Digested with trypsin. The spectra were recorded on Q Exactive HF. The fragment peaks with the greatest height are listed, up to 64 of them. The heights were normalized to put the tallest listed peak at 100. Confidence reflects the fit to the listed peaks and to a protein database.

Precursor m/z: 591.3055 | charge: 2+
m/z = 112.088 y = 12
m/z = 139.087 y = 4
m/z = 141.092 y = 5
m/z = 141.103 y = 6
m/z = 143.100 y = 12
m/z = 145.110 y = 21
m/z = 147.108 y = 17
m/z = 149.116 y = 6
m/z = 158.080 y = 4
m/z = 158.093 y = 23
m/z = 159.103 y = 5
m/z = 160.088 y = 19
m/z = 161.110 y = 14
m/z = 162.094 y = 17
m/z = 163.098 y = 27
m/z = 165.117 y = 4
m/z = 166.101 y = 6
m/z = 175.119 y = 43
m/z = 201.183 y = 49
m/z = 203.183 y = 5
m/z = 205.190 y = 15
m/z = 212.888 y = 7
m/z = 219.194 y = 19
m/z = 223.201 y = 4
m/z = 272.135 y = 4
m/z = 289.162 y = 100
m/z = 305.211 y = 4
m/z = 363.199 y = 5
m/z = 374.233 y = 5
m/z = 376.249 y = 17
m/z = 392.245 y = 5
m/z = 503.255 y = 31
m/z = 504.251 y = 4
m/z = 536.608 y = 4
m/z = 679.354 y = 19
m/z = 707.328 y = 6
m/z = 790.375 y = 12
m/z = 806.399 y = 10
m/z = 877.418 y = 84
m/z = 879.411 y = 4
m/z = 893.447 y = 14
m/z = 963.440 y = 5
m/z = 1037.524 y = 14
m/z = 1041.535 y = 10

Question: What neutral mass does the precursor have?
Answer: First m/z − 1.00728, then × 2: 1180.596 Da.

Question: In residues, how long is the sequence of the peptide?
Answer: The peptide is 9 residues long.

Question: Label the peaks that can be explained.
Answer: 112.088 imm(R-17) | 158.093 y1-17 | 175.119 y1 | 272.135 y3-17 | 289.162 y3 | 305.211 tag ion | 392.245 b1 | 503.255 y5 | 679.354 b4 | 790.375 y8 | 893.447 b6

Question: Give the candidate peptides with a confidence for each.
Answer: [iTRAQ8plex]-STADVDGGR - probable

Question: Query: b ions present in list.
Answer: b1, b4 and b6.

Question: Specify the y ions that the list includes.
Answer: y1, y3, y5 and y8.